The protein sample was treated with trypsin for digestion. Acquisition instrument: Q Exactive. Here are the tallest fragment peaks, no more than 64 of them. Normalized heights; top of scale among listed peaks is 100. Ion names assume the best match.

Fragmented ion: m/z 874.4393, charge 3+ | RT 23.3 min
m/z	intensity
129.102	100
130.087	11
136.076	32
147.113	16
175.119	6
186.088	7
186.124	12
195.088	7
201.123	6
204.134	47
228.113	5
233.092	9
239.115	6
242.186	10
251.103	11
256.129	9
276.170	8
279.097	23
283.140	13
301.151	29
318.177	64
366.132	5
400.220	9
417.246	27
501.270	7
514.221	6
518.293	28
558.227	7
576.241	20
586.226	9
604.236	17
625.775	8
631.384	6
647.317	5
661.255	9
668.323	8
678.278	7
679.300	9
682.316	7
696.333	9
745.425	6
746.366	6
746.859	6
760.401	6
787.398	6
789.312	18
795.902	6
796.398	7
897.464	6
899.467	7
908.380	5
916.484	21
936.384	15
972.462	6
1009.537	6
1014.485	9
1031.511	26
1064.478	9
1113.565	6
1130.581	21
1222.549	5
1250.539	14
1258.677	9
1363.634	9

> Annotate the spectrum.
147.113: y1, 204.134: y2, 318.177: y3, 417.246: y4, 518.293: y5, 745.425: y7, 916.484: y9, 1031.511: y10, 1130.581: y11, 1258.677: y12, 1009.537: y19²⁺, 279.097: b2, 366.132: b3, 604.236: b5, 661.255: b6, 789.312: b7, 936.384: b8, 1064.478: b9, 1250.539: b11, 625.775: b11²⁺, 1363.634: b12, 682.316: b12²⁺, 746.366: b13²⁺, 795.902: b14²⁺, 129.102: y1-H2O, 130.087: y1-NH3, 186.124: y2-H2O, 301.151: y3-NH3, 400.220: y4-NH3, 501.270: y5-NH3, 1014.485: y10-NH3, 586.226: b5-H2O, 251.103: a2, 576.241: a5, 1222.549: a11, 186.088: internal-GQ, 195.088: internal-HG, 201.123: internal-TV, 239.115: internal-TH, 242.186: internal-IK, 276.170: internal-FK, 136.076: imm. Y, 796.398: b14²⁺ iso1

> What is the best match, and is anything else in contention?
YDSTHGQFKGEIKVDGNNLTVNGK
Confidence in the match: very strong